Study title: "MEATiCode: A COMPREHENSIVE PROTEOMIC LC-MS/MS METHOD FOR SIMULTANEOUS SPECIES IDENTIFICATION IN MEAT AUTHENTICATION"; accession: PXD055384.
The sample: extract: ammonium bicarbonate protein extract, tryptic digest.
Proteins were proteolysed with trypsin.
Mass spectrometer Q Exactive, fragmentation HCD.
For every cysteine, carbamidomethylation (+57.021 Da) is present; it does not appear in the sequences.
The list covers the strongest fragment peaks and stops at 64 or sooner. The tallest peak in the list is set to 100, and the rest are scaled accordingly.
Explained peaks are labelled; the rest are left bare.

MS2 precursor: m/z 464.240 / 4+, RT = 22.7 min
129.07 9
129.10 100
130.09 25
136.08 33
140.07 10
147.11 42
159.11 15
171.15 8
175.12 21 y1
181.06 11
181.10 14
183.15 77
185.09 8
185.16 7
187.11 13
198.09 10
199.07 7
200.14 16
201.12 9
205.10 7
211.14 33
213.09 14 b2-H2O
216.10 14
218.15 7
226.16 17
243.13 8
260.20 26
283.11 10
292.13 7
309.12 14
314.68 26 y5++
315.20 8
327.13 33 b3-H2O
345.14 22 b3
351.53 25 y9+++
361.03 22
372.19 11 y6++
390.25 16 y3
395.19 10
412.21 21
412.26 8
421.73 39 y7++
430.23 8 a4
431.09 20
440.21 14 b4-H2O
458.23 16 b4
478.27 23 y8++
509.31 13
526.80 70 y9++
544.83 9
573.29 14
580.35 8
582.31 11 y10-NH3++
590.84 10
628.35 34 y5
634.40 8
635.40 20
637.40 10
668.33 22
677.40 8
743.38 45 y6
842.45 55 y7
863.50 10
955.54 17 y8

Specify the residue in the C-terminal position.
Arginine, written R.

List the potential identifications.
{"ETNIESQPIVDTHSKR": 0.99}